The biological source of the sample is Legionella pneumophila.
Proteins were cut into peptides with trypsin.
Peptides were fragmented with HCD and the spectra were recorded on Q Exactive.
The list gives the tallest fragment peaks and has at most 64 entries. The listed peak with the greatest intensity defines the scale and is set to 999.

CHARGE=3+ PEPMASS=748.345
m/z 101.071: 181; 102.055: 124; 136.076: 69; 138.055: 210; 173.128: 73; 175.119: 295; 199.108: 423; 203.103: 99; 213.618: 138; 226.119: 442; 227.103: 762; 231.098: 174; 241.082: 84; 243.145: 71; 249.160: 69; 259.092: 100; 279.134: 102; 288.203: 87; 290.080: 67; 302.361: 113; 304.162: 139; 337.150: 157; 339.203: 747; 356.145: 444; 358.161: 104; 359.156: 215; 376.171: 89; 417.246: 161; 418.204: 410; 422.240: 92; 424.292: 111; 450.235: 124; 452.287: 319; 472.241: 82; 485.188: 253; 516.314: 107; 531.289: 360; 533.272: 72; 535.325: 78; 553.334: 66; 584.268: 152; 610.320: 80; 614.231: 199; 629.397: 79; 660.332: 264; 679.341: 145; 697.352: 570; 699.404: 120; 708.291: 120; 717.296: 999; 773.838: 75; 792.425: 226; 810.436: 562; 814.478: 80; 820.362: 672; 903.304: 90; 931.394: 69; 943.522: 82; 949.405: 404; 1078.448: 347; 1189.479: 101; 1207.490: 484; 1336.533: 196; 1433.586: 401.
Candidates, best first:
1. TEQPQLIPEEEEC[+57.0215]ELNER	near certain, 99%
Share of listed intensity explained: 81%
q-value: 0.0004
From protein: Cell division protein ZipA (JBJ86_00580, A0AAN5PGL8)
Location: 91-108
Precursor neutral mass: 2242.013 Da
Interpreted peaks: immonium Q 101.07 | immonium E 102.06 | y1 175.12 | int(PE-CO) 199.11 | a2 203.10 | int(QP) 226.12 | int(PE) 227.10 | b2 231.10 | int(EE-H2O) 241.08 | int(EE) 259.09 | int(EC[+57.0215]) 290.08 | y2 304.16 | int(PQL) 339.20 | int(PEE) 356.15 | b3 359.16 | y3 418.20 | int(PQLI) 452.29 | int(PEEE) 485.19 | y4 531.29 | b5 584.27 | int(PEEEE) 614.23 | y5 660.33 | b6-H2O 679.34 | b6 697.35 | y11-H2O++ 708.29 | y11++ 717.30 | y12++ 773.84 | b7-H2O 792.43 | b7 810.44 | y6 820.36 | y7-H2O 931.39 | y7 949.41 | y8 1078.45 | y9-H2O 1189.48 | y9 1207.49 | y10 1336.53 | y11 1433.59